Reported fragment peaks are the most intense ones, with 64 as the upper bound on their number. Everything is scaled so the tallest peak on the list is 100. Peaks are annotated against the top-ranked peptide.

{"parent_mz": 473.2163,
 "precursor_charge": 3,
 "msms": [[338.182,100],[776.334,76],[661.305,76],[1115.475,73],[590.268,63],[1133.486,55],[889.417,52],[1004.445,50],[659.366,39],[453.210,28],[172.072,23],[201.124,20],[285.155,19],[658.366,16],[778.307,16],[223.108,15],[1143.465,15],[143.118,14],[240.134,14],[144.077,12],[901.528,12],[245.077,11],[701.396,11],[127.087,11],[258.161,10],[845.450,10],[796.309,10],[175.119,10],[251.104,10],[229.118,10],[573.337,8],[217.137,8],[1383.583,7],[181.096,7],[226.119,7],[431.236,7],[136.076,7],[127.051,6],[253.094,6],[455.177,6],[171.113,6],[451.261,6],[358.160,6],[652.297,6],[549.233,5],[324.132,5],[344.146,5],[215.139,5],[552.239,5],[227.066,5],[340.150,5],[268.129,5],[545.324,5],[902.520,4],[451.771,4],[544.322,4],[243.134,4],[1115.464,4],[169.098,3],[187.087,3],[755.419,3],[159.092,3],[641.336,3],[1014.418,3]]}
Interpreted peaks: y1+ +R = 175.119; y2+ +Y = 338.182; y3+ +D = 453.210; y4+ +H = 590.268; y5+ +A = 661.305; y6+ +D = 776.334; y7+ +L = 889.417; y8+ +D = 1004.445; y9+ +E = 1133.486; y11++ +GL = 652.297; b2+ +NG = 172.072; b3+ +L = 285.155; y9-H2O+ = 1115.475; b3-NH3+ = 268.129; a2+ = 144.077; int GL-CO = 143.118; int GL = 171.113; int DL-CO = 201.124; int LE-CO = 215.139; int ED-H2O = 227.066; int DL = 229.118; int LE = 243.134; int ED = 245.077; int HD = 253.094; int DAH = 324.132; int LED-H2O = 340.150; int DLD = 344.146; int LED = 358.160; immonium Y = 136.076
Suggested sequence: NGLEDLDAHDYR (confidence 0.99)
Modifications: none
Backbone bonds with an ion: 11 of 11
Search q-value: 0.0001
Source protein: Bleomycin hydrolase (LOC113502864, A0A7E5WI75)
Protein positions: 361-372
Neutral mass: 1416.627 Da
Order not shown by the fragments: none

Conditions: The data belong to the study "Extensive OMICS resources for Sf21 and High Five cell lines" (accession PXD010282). The study covers Spodoptera frugiperda and Trichoplusia ni. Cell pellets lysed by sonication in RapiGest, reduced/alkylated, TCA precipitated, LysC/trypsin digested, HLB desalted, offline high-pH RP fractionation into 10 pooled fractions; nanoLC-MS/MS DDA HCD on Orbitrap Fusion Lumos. Sample conditions: strain: High Five; material: cells; extract: tryptic peptides, high pH reversed-phase prefractionated; method: MaxQuant Andromeda peak list, HCD FTMS. The digest was prepared with trypsin. Charge deconvolution was applied to those fragments whose charge was readable.